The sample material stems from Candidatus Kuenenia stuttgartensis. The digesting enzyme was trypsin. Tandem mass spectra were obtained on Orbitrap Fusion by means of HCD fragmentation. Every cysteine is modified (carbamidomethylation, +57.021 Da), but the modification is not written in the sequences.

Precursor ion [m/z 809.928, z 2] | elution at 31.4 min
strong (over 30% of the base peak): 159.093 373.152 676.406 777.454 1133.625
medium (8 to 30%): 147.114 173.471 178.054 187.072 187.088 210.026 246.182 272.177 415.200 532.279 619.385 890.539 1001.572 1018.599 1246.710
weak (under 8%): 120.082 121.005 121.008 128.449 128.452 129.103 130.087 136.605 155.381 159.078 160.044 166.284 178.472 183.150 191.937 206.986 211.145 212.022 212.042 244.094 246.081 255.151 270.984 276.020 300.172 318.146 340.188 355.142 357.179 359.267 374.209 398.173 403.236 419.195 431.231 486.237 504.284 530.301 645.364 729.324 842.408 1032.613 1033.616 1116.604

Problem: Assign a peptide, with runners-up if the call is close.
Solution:
1. GEWLDQLTGPYIVK (99%)

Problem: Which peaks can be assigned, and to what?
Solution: y1 = 147.114, y2 = 246.182, y3 = 359.267, y5 = 619.385, y6 = 676.406, y7 = 777.454, y8 = 890.539, y9 = 1018.599, y10 = 1133.625, y11 = 1246.710, b2 = 187.072, b3 = 373.152, b4 = 486.237, b6 = 729.324, b7 = 842.408, y1-H2O = 129.103, y1-NH3 = 130.087, y9-NH3 = 1001.572, y10-NH3 = 1116.604, b3-H2O = 355.142, a2 = 159.078, internal-DQ = 244.094, internal-WL-CO = 272.177, internal-WL = 300.172, internal-GPY = 318.146, internal-LDQ = 357.179, internal-PYI = 374.209, internal-WLD = 415.200, internal-TGPY = 419.195, internal-GPYI = 431.231, imm W = 159.093

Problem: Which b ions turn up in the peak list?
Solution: b2, b3, b4, b6 and b7.

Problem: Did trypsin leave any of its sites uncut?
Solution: No, none.

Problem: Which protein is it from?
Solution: Hydrazine dehydrogenase (kustc0694, Q1PW30, Kuenenia stuttgartiensis), residues 506 to 519 (shared; other genes: 2).